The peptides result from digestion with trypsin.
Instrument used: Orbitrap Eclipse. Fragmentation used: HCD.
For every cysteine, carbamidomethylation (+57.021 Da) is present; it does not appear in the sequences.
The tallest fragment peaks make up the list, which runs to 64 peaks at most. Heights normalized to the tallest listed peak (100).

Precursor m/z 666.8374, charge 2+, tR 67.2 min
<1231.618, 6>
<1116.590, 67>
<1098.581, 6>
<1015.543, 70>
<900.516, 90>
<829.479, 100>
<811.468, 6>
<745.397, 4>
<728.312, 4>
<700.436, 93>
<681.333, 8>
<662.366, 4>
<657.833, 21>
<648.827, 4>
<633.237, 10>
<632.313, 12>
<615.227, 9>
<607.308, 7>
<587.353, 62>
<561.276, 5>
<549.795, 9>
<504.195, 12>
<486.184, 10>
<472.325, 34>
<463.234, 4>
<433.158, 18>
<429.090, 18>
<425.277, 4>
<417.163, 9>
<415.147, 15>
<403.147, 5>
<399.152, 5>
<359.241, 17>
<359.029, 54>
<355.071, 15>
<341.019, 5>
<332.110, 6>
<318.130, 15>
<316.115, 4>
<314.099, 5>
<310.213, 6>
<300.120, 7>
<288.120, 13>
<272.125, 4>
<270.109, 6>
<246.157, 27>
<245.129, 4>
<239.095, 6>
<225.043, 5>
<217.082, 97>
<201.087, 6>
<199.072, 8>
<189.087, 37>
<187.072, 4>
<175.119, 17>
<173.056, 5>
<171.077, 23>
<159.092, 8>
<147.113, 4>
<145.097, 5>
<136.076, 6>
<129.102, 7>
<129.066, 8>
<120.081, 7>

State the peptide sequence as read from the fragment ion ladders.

With a charge of 2+, the precursor at m/z 666.8374 amounts to 1331.660 Da as a neutral molecule.

y series | from C-terminus | start H2O + H+ (19.018):
y1 175.119: +156.101 = R
y2 246.157: +71.038 = A
y3 359.241: +113.084 = L/I
y4 472.325: +113.084 = L/I
y5 587.353: +115.028 = D
y6 700.436: +113.083 = L/I
y7 829.479: +129.043 = E
y8 900.516: +71.037 = A
y9 1015.543: +115.027 = D
y10 1116.590: +101.047 = T
y11 1231.618: +115.028 = D
Taking the last y ion from MH+ leaves 101.05 = T

The b-ion series, read from the N-terminus, with a start of 1.007 (one proton):
b2 217.082: +216.075 = a gap that could be D + T, or E + S
b3 318.130: +101.048 = T
b4 433.158: +115.028 = D
b5 504.195: +71.037 = A
b6 633.237: +129.042 = E

The peptide in the match is TDTDAELDLIAR, at 1331.657 Da by calculation. The ladders do not distinguish L from I.

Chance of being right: 99%
Peak annotations:
  175.119 y1
  187.072 DA internal
  189.087 a2
  199.072 b2-H2O
  201.087 AE internal
  217.082 b2
  246.157 y2
  270.109 TDA-H2O internal
  288.120 TDA internal
  300.120 b3-H2O
  314.099 DTD-H2O internal
  316.115 DAE internal
  318.130 b3
  332.110 DTD internal
  359.241 y3
  403.147 DTDA internal
  415.147 b4-H2O
  417.163 TDAE internal
  433.158 b4
  472.325 y4
  486.184 b5-H2O
  504.195 b5
  549.795 y10-H2O^2
  587.353 y5
  607.308 y11-H2O^2
  615.227 b6-H2O
  633.237 b6
  657.833 prec-H2O^2
  700.436 y6
  728.312 b7-H2O
  811.468 y7-H2O
  829.479 y7
  900.516 y8
  1015.543 y9
  1098.581 y10-H2O
  1116.590 y10
  1231.618 y11